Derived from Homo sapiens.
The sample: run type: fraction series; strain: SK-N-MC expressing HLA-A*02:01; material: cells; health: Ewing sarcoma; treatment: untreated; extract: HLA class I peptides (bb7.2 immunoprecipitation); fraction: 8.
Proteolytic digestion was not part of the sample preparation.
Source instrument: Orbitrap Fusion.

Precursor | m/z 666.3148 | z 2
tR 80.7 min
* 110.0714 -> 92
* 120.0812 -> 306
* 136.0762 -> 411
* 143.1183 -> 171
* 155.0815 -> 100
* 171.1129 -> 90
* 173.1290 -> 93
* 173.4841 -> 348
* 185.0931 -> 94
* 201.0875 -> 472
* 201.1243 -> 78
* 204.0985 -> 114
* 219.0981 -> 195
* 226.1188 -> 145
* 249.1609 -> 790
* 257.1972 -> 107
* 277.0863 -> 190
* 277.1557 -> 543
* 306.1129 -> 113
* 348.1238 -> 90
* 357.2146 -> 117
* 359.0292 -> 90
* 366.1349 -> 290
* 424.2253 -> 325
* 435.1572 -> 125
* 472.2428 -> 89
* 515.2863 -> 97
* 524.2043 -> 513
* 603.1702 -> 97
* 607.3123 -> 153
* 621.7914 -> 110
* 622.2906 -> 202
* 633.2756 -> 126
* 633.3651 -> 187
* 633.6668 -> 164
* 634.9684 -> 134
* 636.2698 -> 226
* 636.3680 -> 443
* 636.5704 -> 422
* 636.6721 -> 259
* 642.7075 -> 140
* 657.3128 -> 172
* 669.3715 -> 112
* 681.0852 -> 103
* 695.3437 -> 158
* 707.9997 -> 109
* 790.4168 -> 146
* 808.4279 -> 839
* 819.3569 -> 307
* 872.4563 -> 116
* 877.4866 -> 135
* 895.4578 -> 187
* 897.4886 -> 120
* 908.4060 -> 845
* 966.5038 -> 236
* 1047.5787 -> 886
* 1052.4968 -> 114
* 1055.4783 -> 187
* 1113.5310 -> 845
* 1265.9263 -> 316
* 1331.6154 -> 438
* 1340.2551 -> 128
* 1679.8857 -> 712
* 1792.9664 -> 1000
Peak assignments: 219.0981 -> y2 +EA, 366.1349 -> y3 +M(ox), 524.2043 -> y5 +SA, 908.4060 -> y9, 1055.4783 -> y10 +F, 277.1557 -> b2 +YI, 424.2253 -> b3 +F, 695.3437 -> b6 +PSS, 808.4279 -> b7 +I, 895.4578 -> b8 +S, 966.5038 -> b9 +A, 1113.5310 -> b10 +M(ox), 201.0875 -> y2-H2O, 348.1238 -> y3-H2O, 790.4168 -> b7-H2O, 249.1609 -> a2, 657.3128 -> precursor-H2O^2, 173.1290 -> int. SI-CO, 185.0931 -> int. PS, 201.1243 -> int. SI, 277.0863 -> int. M(ox)E, 306.1129 -> int. SAM(ox), 435.1572 -> int. SAM(ox)E, 472.2428 -> int. PSSIS, 120.0812 -> Imm-F, 136.0762 -> Imm-Y
Peptide call: YIFPSSISAM(ox)EA (0.99)
PTMs: oxidation on M10
Chemical formula: C60H90N12O20S
Calculated mass: 1330.6115 Da
Intensity explained: 49%
Backbone bonds with an ion: 7 of 11
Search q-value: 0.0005
Precursor neutral mass: 1330.615 Da
Order not shown by the fragments: Y1-I2, P4-S6, E11-A12